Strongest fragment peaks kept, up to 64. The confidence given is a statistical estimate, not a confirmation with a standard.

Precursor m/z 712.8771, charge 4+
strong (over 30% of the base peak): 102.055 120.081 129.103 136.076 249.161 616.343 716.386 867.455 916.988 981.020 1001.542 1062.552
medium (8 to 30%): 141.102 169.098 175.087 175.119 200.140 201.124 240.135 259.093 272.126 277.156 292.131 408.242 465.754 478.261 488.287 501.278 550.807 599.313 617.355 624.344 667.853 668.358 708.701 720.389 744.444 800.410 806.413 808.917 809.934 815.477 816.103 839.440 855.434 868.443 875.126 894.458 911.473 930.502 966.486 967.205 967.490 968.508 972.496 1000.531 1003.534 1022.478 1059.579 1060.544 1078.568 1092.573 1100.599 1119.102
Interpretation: EAALQVLYQVDVARVDPEEALNHLR
Reliability: 0.90
Next best: none in contention
Formula: C125H202N36O40
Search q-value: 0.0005
Measured neutral mass: 2847.479 Da
Order not shown by the fragments: E1-A3, L4-V6, V12-D16, P17-L24
Matched peaks: 102.055 = a1+; 136.076 = imm(Y); 175.119 = y1+; 272.126 = b3+; 408.242 = y3-NH3+; 708.701 = y18+++; 809.934 = y14++; 867.455 = y15++; 916.988 = y16++; 972.496 = y17-NH3++; 981.020 = y17++; 1060.544 = y9-H2O+; 1062.552 = y18++; 1078.568 = y9+; 1119.102 = y19++

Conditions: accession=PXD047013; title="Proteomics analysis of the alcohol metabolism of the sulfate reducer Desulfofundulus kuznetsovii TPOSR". Sample species: Desulfofundulus sp. TPOSR. Sample details: strain: TPOSR (DSM 110707); genome: GCF_011393055.1; material: cells; treatment: lactate (20 mM) as electron donor; time: mid-exponential phase. The digesting enzyme was trypsin. Tandem mass spectra were obtained on Orbitrap Exploris 480 by means of HCD fragmentation.